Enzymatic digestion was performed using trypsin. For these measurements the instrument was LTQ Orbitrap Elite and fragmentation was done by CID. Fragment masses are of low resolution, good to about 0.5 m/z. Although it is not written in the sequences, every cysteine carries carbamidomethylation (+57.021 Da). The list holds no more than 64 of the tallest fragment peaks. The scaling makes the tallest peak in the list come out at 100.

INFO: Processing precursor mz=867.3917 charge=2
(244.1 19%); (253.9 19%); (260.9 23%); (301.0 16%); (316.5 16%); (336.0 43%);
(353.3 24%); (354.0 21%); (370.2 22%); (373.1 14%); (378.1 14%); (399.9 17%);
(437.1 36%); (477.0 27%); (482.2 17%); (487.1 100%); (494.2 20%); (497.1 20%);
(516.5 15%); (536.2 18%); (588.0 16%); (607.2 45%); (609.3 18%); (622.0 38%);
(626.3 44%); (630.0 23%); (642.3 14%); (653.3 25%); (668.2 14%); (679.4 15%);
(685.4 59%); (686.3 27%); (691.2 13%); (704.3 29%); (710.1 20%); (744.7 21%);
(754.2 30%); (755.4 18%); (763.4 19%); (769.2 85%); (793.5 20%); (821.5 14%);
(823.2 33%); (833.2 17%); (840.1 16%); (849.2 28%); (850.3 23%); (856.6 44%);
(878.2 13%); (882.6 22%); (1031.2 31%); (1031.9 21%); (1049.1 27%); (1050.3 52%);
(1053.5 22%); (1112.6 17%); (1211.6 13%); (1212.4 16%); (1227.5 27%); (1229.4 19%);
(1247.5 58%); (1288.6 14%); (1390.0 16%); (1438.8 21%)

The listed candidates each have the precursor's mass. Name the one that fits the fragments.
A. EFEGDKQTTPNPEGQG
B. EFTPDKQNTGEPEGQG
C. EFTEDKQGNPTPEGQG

Chosen: C (EFTEDKQGNPTPEGQG).

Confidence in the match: 99%
Peak labels: 260.9 is y3; 487.1 is y5; 588.0 is y6; 685.4 is y7; 856.6 is y9; 1112.6 is y11; 1227.5 is y12; 378.1 is b3; 622.0 is b5; 878.2 is b7; 1247.5 is b11; 373.1 is y4-NH3; 668.2 is y7-NH3; 1229.4 is b11-H2O; 686.3 is y7 isotope